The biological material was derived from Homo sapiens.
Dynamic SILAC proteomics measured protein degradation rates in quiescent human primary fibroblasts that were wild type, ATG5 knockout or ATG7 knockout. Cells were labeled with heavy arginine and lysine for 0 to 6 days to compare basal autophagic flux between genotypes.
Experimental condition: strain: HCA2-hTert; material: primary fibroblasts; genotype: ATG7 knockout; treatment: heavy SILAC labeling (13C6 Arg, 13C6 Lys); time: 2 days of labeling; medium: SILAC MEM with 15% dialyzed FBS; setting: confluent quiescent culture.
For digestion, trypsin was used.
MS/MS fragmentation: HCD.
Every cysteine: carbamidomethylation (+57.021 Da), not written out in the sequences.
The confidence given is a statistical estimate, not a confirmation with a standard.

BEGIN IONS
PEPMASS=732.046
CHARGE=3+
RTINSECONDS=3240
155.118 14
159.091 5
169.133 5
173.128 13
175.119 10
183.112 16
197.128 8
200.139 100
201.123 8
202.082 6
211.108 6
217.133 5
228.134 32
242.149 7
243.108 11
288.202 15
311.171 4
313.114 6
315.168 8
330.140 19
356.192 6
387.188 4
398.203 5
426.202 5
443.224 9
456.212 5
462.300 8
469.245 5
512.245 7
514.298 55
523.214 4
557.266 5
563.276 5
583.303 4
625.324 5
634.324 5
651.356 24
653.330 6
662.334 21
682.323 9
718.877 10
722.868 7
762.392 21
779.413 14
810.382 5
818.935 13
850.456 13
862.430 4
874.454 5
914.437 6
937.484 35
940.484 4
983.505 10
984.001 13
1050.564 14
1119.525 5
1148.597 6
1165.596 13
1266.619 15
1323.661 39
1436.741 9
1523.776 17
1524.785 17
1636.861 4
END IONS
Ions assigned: 173.128: internal IS-CO | 175.119: y1 | 183.112: internal IS-H2O | 200.139: a2 | 201.123: internal IS | 202.082: internal SN | 211.108: b2-NH3 | 228.134: b2 | 242.149: internal QL | 243.108: internal NQ | 288.202: y2 | 315.168: b3 | 330.140: internal SNQ | 356.192: internal NQL | 387.188: internal IGTD | 443.224: internal ISNQ | 469.245: y8++ | 514.298: y4 | 557.266: b5 | 583.303: y10++ | 634.324: y5-NH3 | 651.356: y5 | 653.330: b6-NH3 | 662.334: y12++ | 718.877: y13++ | 762.392: y14++ | 779.413: y6 | 818.935: y15++ | 850.456: y7 | 874.454: y16-NH3++ | 937.484: y8 | 983.505: y18++ | 984.001: y18++ 13C | 1050.564: y9 | 1165.596: y10 | 1323.661: y12 | 1436.741: y13 | 1523.776: y14 | 1524.785: y14 13C | 1636.861: y15
Candidate: NISNQLSIGTDISAQHPELR via the M+1 peak - 0.90
Modified residues: none; Chemical formula: C92H153N29O33; Organism: Homo sapiens; Measured neutral mass: 2193.116 Da (M+1 peak)